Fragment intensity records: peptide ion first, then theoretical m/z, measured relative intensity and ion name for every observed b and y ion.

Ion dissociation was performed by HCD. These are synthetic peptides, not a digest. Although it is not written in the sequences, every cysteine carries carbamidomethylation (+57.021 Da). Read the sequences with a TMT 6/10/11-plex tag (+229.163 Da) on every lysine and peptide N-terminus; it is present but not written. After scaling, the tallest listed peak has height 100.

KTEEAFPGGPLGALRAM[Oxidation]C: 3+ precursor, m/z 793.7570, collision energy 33
179.0485 5 y1
294.2177 2 b1^2+
326.0839 2 y2
344.7415 2 b2^2+
397.1210 1 y3
409.2628 11 b3^2+
473.7841 38 b4^2+
502.7544 5 y9^2+
509.3027 84 b5^2+
531.2651 2 y10^2+
553.2221 2 y4
582.8369 100 b6^2+
587.4281 3 b1
608.3022 23 y12^2+
631.3633 6 b7^2+
659.8740 11 b8^2+
666.3062 3 y5
681.8365 3 y13^2+
688.3847 18 b9^2+
736.9111 2 b10^2+
737.3433 3 y6
817.5184 2 b3
821.9639 2 b12^2+
857.4824 2 b13^2+
907.4488 3 y8
946.5610 6 b4
1004.5016 5 y9
1017.5981 12 b5
1061.5231 3 y10
1118.5446 6 y11
1164.6665 15 b6
1215.5973 13 y12
1375.7622 1 b9

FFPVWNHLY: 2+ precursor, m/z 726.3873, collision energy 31
295.1652 2 y2
377.2386 7 b1
432.2242 10 y3
524.3070 22 b2
546.2671 2 y4
579.3083 48 b7^2+
621.3598 4 b3
635.8503 16 b8^2+
720.4282 46 b4
732.3464 3 y5
906.5075 27 b5
928.4676 3 y7
1020.5505 100 b6
1075.5360 2 y8
1157.6094 4 b7

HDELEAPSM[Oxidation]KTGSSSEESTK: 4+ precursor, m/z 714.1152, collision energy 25
239.1653 4 y2^2+
282.6814 8 y3^2+
306.1530 5 b3^2+
347.2027 3 y4^2+
362.6950 16 b4^2+
367.2291 1 b1
376.2757 40 y1
411.7239 3 y5^2+
427.2163 55 b5^2+
455.2400 3 y6^2+
462.7349 83 b6^2+
477.3234 38 y2
482.2561 3 b2
498.7560 3 y7^2+
511.2612 8 b7^2+
538.2850 6 b10^3+
554.7772 5 b8^2+
564.3555 58 y3
571.9676 5 b11^3+
590.9747 4 b12^3+
611.2986 10 b3
619.9854 6 b13^3+
621.3066 3 y10^2+
628.2949 3 b9^2+
643.9995 100 y14^3+
648.9961 3 b14^3+
667.6785 30 y15^3+
678.0068 3 b15^3+
693.3980 35 y4
710.6927 3 y16^3+
721.0209 16 b16^3+
724.3827 8 b4
764.0352 42 b17^3+
793.0458 14 b18^3+
799.9355 8 y11^2+
806.9239 16 b10^2+
822.4406 13 y5
826.7284 3 b19^3+
853.4253 34 b5
857.4478 8 b11^2+
873.4532 8 y12^2+
885.9585 5 b12^2+
909.4727 8 y6
916.9692 12 y13^2+
924.4624 91 b6
929.4745 13 b13^2+
965.4956 69 y14^2+
972.9905 16 b14^2+
996.5047 5 y7
1001.0142 9 y15^2+
1016.5065 10 b15^2+
1065.5355 5 y16^2+
1081.0278 17 b16^2+
1083.5367 3 y8
1108.5472 3 b8
1140.5582 4 y9
1145.5491 12 b17^2+
1189.0651 1 b18^2+
1241.6058 4 y10

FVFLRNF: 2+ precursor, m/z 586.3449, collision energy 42
166.0863 9 y1
280.1292 8 y2
377.2386 57 b1
436.2303 9 y3
446.7840 25 b5^2+
476.3070 99 b2
503.8054 5 b6^2+
549.3143 12 y4
623.3754 100 b3
696.3828 11 y5
736.4595 27 b4
795.4512 22 y6
892.5606 2 b5

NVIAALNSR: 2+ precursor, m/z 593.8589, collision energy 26
175.1190 35 y1
262.1510 7 y2
344.2131 60 b1
443.2816 85 b2
489.2780 8 y4
556.3656 65 b3
560.3151 20 y5
627.4027 34 b4
631.3522 59 y6
698.4398 58 b5
744.4363 100 y7
811.5239 49 b6
843.5047 46 y8
925.5668 31 b7
1012.5989 34 b8

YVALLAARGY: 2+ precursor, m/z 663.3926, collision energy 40
182.0812 12 y1
239.1026 12 y2
393.2336 71 b1
466.2408 6 y4
492.3019 41 b2
537.2780 12 y5
544.3449 15 b8^2+
563.3391 93 b3
650.3621 14 y6
676.4232 100 b4
763.4461 16 y7
789.5072 48 b5
834.4832 40 y8
860.5443 33 b6
931.5814 9 b7
933.5516 49 y9

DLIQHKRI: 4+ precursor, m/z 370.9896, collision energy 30
261.5114 4 y4^3+
288.2030 2 y2
304.1977 1 y5^3+
323.2341 6 y3^2+
345.1971 42 b1
391.7635 53 y4^2+
455.7928 100 y5^2+
458.2812 79 b2
512.3349 7 y6^2+
571.3653 15 b3
699.4238 2 b4